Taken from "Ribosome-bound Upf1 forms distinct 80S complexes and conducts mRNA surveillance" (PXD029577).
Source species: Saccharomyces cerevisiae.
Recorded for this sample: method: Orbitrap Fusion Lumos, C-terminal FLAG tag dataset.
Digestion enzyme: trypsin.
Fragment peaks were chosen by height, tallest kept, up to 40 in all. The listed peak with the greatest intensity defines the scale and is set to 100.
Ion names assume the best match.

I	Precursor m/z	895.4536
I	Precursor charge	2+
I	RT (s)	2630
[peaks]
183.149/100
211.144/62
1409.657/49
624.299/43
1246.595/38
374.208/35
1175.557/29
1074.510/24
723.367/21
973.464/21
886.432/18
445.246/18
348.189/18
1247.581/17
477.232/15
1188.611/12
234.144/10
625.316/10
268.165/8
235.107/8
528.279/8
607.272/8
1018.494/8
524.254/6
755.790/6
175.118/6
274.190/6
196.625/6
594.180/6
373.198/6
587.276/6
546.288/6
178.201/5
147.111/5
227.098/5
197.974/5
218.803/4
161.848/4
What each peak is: 147.111 y1; 234.144 y2; 348.189 y3; 477.232 y4; 624.299 y5; 723.367 y6; 886.432 y7; 973.464 y8; 1074.510 y9; 1175.557 y10; 1246.595 y11; 1409.657 y12; 268.165 b3; 607.272 y5-NH3; 183.149 internal PI-CO; 211.144 internal PI; 235.107 internal YA; 374.208 internal PIY; 445.246 internal PIYA; 546.288 internal PIYAT
Peptide candidates:
- AVPIYATTSYVFENSK (confidence 99%)
Calculated monoisotopic mass: 1788.8934 Da
Mass error: -0.4 ppm
Backbone bonds with an ion: 13 of 15
From protein: Homocysteine/cysteine synthase (MET17, P06106)
Organism: Saccharomyces cerevisiae
Measured neutral mass: 1788.893 Da